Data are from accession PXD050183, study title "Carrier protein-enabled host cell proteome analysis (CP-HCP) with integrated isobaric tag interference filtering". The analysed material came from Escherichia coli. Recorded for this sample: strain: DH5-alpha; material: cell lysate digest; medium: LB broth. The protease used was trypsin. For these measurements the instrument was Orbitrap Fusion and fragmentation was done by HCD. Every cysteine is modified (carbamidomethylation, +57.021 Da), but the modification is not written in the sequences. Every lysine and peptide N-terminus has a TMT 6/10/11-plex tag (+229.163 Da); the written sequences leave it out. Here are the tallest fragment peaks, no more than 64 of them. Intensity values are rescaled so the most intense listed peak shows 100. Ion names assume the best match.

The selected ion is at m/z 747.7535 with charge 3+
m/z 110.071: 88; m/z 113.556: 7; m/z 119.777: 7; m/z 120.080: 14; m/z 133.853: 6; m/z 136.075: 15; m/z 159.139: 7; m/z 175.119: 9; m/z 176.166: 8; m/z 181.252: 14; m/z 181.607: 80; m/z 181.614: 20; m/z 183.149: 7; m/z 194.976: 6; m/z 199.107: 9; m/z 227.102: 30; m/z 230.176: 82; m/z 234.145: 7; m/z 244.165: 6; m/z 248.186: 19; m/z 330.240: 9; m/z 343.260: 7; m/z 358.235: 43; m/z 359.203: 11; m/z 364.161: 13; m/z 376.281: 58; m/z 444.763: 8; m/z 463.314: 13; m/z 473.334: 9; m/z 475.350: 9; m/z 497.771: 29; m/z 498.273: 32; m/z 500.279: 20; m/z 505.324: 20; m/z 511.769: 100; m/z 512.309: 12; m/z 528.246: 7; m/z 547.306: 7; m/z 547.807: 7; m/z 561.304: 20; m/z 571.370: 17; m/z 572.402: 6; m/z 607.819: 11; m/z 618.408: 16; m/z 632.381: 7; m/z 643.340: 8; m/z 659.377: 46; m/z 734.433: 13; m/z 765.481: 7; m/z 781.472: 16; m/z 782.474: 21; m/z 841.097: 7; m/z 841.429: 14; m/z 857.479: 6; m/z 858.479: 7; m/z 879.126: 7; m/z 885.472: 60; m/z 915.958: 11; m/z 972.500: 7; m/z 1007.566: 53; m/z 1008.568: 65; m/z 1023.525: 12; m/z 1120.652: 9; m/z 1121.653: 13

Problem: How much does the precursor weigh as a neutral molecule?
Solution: 2240.239 Da [(m/z − 1.00728) × 3].

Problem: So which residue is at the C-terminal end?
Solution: Lysine (K).

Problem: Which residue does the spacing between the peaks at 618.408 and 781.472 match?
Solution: gap=163.064; residue=tyrosine (Y); residue mass=163.063

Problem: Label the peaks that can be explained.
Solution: 376.281 y1+ | 505.324 y2+ | 618.408 y3+ | 781.472 y4+ | 1007.566 y6+ | 1120.652 y7+ | 358.235 b1+ | 512.309 b3+ | 659.377 b4+ | 885.472 b6+ | 511.769 b7++ | 561.304 b8++ | 330.240 a1+ | 857.479 a6+ | 199.107 int(PE-CO) | 227.102 int(PE) | 528.246 int(PGFPE) | 110.071 imm(H) | 120.080 imm(F) | 136.075 imm(Y) | 858.479 a6+ 13C | 1008.568 y6+ 13C

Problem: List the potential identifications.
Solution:
1. QPGFPEHVLPEYLEK: 0.99

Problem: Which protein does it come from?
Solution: tRNA-cytidine(32) 2-sulfurtransferase (ttcA, Q8X8Q5), residues 81 to 95.

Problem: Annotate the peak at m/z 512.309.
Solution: The signal at m/z 512.309 is annotated b3+: the first 3 residues (QPG), charge 1+.

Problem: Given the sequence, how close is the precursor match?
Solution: The calculated m/z equals 747.7488; accordingly, the error equals +6.2 ppm.

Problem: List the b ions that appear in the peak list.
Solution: b1, b3, b4, b6, b7 and b8.